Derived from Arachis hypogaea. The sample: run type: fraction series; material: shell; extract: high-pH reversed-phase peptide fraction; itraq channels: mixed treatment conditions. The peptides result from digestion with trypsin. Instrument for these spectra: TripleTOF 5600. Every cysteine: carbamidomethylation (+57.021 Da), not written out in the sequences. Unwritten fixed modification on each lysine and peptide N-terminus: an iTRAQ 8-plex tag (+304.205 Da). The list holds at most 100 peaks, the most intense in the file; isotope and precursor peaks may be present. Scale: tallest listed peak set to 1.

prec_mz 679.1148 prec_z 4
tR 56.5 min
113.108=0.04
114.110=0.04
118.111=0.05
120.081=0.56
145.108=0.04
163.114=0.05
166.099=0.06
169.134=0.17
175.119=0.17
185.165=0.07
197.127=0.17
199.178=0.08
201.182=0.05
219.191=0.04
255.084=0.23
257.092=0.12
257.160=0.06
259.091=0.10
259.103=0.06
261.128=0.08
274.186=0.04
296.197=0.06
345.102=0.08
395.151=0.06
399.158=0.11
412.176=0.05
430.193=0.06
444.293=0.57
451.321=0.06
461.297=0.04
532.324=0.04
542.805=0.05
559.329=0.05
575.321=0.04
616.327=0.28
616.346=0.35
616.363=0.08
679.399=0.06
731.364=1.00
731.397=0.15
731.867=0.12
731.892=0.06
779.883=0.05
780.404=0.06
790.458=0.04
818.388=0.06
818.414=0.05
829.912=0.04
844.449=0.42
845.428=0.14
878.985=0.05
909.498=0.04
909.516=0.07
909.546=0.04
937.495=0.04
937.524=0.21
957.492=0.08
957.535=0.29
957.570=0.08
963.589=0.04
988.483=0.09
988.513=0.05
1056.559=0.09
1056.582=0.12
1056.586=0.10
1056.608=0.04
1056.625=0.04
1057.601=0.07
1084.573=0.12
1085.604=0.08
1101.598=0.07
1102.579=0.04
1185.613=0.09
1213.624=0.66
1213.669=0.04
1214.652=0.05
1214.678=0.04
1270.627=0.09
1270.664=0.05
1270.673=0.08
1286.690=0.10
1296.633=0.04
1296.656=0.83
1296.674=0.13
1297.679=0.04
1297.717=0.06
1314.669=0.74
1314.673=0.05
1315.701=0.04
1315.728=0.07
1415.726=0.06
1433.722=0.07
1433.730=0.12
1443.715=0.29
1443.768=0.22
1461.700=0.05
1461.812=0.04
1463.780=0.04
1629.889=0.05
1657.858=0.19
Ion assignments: 113.108 tag reporter, 114.110 tag reporter, 118.111 tag reporter, 169.134 internal PV-CO, 175.119 y1, 197.127 internal PV, 257.160 y2-NH3, 274.186 y2, 296.197 internal PVV, 345.102 internal DGDG, 444.293 y4, 542.805 b6²⁺, 559.329 y5, 575.321 b2-NH3, 616.346 y6, 731.364 y7, 790.458 b4, 844.449 y8, 878.985 b12²⁺, 937.524 b5, 957.535 y9, 1056.608 y10, 1084.573 b6, 1213.624 b7, 1286.690 a8, 1296.674 b8-H2O, 1297.679 b8-H2O M+1, 1314.673 b8, 1443.715 b9-H2O, 1629.889 y15, 1657.858 b11
Suggested sequence: RMPTFFETFPVVLIDGDGIVR (confidence 99%)
PTMs: only the fixed ones
Calculated monoisotopic mass: 2712.4616 Da
Precursor error: -11.6 ppm
Explained intensity: 45%
Bond coverage: 14 of 20
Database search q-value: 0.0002
Precursor neutral mass: 2712.430 Da